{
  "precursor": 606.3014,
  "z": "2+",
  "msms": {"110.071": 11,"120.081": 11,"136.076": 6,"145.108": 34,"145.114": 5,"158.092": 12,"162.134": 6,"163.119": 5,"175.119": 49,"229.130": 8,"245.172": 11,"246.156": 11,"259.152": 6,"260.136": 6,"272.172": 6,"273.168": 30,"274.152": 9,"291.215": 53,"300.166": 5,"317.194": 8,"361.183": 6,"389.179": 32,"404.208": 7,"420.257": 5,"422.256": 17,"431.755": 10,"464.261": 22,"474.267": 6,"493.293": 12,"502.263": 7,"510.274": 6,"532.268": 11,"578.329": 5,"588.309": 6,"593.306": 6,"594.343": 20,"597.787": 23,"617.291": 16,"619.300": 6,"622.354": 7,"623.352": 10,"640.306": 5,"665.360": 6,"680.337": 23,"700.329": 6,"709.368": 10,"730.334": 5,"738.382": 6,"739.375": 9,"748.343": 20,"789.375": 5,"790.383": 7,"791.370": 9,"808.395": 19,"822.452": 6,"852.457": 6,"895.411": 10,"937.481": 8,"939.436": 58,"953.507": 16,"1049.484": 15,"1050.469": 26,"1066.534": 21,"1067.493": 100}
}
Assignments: y(1) (175.119) | y(2) (246.156) | y(3) (317.194) | y(4) (464.261) | y(5) (593.306) | y(6) (680.337) | y(7) (808.395) | y(8) (939.436) | b(1) (273.168) | b(2) (404.208) | b(3) (532.268) | b(4) (619.300) | b(5) (748.343) | b(6) (895.411) | y(1)-NH3 (158.092) | y(2)-NH3 (229.130) | y(3)-NH3 (300.166) | y(7)-H2O (790.383) | y(7)-NH3 (791.370) | b(5)-H2O (730.334) | a(1) (245.172) | precursor-NH3^2+ (597.787) | imm(F) (120.081) | tag ion (145.108)
Peptide call: [+144.1021]-QMQSEFAAR (99%)
PTMs: an iTRAQ 4-plex tag on the N-terminus | Molecular formula: C48[13C]3H82N15[15N]O16S | Calculated monoisotopic mass: 1210.5886 Da | Precursor error: -0.3 ppm | Explained intensity: 44% | Backbone bonds with an ion: 8 of 8 | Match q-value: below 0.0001 | Protein match: Golgin subfamily A member 5 (Golga5, Q9QYE6) | Location: 368-376 | Taxon: Mus musculus | Residues whose order the peaks leave open: none

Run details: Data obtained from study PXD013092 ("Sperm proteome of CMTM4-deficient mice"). Biological source: Mus musculus. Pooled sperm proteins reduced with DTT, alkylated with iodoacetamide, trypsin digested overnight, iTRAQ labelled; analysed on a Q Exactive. Sample details: material: sperm; itraq mix: Cmtm4 knockout and wild type. Digestion protease: trypsin. MS instrument: Q Exactive.